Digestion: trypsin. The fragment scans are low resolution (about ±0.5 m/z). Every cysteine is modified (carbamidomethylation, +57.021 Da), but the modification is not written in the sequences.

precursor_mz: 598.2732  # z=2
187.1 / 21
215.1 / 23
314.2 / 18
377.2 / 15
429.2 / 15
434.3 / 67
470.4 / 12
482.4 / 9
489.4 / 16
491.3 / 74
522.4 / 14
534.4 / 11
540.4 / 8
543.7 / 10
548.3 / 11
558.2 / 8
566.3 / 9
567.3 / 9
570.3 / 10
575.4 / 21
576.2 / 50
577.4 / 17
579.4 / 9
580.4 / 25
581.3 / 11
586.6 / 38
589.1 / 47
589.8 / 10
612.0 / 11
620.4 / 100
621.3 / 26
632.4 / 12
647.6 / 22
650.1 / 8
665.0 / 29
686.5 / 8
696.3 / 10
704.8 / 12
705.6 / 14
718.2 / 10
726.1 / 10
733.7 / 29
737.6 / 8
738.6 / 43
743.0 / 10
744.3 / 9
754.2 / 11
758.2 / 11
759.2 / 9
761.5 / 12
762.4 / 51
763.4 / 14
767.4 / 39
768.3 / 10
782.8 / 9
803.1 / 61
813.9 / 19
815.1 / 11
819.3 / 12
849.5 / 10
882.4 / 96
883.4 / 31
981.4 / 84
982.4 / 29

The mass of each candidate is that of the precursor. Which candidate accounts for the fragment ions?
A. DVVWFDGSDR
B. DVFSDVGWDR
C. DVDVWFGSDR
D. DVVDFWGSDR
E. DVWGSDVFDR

DVVDFWGSDR, option D.

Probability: 0.99
Peaks accounted for:
- 187.1: a2
- 215.1: b2
- 314.2: b3
- 377.2: y3
- 429.2: b4
- 434.3: y4
- 491.3: y8²⁺
- 576.2: b5
- 589.1: p-H2O²⁺
- 620.4: y5
- 621.3: y5 iso1
- 744.3: b6-H2O
- 762.4: b6
- 763.4: b6 iso1
- 767.4: y6
- 768.3: y6 iso1
- 882.4: y7
- 883.4: y7 iso1
- 981.4: y8
- 982.4: y8 iso1